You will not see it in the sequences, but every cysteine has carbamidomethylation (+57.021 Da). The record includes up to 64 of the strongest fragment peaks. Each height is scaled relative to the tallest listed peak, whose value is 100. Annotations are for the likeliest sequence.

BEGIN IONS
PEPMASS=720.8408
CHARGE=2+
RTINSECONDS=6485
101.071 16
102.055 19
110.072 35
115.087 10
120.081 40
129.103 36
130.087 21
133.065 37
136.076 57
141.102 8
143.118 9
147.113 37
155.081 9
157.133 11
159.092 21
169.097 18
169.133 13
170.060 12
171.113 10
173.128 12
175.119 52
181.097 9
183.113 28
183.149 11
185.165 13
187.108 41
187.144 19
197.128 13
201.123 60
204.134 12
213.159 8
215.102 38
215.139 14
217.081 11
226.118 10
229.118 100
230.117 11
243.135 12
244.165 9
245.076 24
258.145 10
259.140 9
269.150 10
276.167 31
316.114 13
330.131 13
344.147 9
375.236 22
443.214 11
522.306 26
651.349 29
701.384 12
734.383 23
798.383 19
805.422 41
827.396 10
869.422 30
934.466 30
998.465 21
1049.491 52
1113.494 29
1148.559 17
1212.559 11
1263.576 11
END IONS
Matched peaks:
* 229.12 = b2+
* 201.12 = a2+
* 175.12 = y1+
* 1049.49 = y9-CH4SO+
* 805.42 = y7-CH4SO+
* 120.08 = imm. F
* 276.17 = y2+
* 934.47 = y8-CH4SO+
* 869.42 = y7+
* 1113.49 = y9+
* 651.35 = y5+
* 522.31 = y4+
* 734.38 = y6-CH4SO+
* 375.24 = y3+
* 998.47 = y8+
* 798.38 = y6+
* 102.06 = imm. E
* 1148.56 = y10-CH4SO+
* 316.11 = DEA internal
* 330.13 = DVD internal
* 443.21 = b4+
* 1212.56 = y10+
* 344.15 = VDE internal
* 259.14 = y2-NH3+
Assignment: LDVDEAM(ox)EFVTR, 99%
Molecular formula: C61H97N15O23S | Calculated monoisotopic mass: 1439.6602 Da | Cleavages seen: 10 of 11 | Protein match: Alcohol dehydrogenase 1 (adh-1, Q17334) | Position in protein: 301-312 | Taxon: Caenorhabditis elegans | Observed mass: 1439.667 Da | Residues the ladder does not order: L1-D2

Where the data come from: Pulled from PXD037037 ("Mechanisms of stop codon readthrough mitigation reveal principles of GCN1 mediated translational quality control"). Organisms in this study: Caenorhabditis elegans and Homo sapiens. Proteins were digested with trypsin. Instrument used: Q Exactive HF. Fragmentation used: HCD.